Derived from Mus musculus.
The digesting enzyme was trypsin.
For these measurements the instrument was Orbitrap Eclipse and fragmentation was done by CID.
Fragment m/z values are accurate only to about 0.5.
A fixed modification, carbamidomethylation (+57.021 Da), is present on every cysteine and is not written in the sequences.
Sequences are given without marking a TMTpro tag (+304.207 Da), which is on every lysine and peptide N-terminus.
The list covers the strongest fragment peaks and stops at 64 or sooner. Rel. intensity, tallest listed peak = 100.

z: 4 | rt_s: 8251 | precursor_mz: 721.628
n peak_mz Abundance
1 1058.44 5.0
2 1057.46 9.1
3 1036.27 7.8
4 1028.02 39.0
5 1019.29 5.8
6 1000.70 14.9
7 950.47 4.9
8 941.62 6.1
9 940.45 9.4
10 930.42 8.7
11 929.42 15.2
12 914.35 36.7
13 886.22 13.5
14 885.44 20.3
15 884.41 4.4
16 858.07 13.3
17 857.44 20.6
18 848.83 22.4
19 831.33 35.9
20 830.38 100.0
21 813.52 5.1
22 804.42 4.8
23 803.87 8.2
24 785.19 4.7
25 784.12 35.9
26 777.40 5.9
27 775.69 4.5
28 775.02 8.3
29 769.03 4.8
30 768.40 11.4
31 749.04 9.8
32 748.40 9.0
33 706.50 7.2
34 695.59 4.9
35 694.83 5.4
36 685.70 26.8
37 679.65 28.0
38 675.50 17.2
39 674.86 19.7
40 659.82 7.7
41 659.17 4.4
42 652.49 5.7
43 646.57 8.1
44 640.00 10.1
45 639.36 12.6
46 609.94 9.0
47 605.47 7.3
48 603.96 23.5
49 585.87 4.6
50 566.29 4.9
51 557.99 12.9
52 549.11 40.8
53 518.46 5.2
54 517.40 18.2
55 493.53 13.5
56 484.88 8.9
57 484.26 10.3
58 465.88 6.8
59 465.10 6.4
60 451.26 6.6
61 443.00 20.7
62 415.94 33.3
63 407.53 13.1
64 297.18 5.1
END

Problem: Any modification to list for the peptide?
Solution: Nope.

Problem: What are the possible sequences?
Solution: VLPAQATEYAFAFIQVPQDEDAR
How sure: 0.99

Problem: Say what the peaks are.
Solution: 415.94 [y7++]; 517.40 [b2+]; 518.46 [b2+ isotope]; 585.87 [y10++]; 605.47 [y5+]; 694.83 [y12++]; 748.40 [b11++]; 768.40 [y13++]; 775.02 [b12-H2O++]; 784.12 [b12++]; 803.87 [y14++]; 813.52 [b5+]; 830.38 [y7+]; 831.33 [y7+ isotope]; 857.44 [b13++]; 884.41 [b6+]; 885.44 [y15++]; 914.35 [b14++]; 929.42 [y8+]; 930.42 [y8+ isotope]; 1000.70 [y17++]; 1028.02 [b16++]; 1036.27 [y18++]; 1057.46 [y9+]; 1058.44 [y9+ isotope]

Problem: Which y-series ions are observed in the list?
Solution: y5, y7, y8, y9, y10, y12, y13, y14, y15, y17 and y18.

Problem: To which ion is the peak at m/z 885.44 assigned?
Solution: Ion: y15++. m/z: 885.44. Corresponds to the last 15 residues (YAFAFIQVPQDEDAR), charge 2+.